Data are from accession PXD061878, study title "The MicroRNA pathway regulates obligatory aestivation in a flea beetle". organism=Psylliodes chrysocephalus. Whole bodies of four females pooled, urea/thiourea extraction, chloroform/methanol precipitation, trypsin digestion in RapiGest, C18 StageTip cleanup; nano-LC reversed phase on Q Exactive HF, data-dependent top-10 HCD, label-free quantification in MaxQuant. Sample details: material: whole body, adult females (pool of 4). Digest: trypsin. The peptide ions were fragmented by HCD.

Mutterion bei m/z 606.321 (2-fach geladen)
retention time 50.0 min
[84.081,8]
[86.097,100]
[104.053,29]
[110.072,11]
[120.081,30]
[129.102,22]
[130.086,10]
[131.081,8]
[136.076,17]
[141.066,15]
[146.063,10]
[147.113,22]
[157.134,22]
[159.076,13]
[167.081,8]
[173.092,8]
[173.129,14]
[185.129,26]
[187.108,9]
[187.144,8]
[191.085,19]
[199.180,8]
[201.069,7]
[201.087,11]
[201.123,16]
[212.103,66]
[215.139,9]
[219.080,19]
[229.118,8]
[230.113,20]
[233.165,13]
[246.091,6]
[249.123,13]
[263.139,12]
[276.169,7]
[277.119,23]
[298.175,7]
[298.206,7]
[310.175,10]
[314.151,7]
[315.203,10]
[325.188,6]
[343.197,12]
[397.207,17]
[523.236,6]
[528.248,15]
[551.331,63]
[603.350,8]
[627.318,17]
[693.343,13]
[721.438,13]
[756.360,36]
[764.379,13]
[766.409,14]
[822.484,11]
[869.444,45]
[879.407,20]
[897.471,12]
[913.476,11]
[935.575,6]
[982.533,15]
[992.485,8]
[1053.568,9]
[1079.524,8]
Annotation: 147.113 [y1], 310.175 [y2], 397.207 [y3], 528.248 [y4], 627.318 [y5], 756.360 [y6], 869.444 [y7], 982.533 [y8], 1053.568 [y9], 159.076 [b2], 230.113 [b3], 343.197 [b4], 129.102 [y1-H2O], 130.086 [y1-NH3], 141.066 [b2-H2O], 212.103 [b3-H2O], 325.188 [b4-H2O], 131.081 [a2], 315.203 [a4], 157.134 [AL-CO internal], 173.092 [TA internal], 185.129 [AL internal], 191.085 [MS-CO internal], 201.069 [MS-H2O internal], 201.123 [EV-CO internal], 219.080 [MS internal], 229.118 [EV internal], 84.081 [imm K-NH3], 86.097 [imm L/I], 104.053 [imm M], 136.076 [imm Y]
Match: GTALLEVMSYK 99%
PTMs: none
Formula: C54H90N12O17S
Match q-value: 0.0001
Protein: Ribosome maturation protein SBDS (PSYICH_LOCUS1454, A0A9P0CCB6)
Protein's organism: Psylliodes chrysocephalus
Precursor neutral mass: 1210.627 Da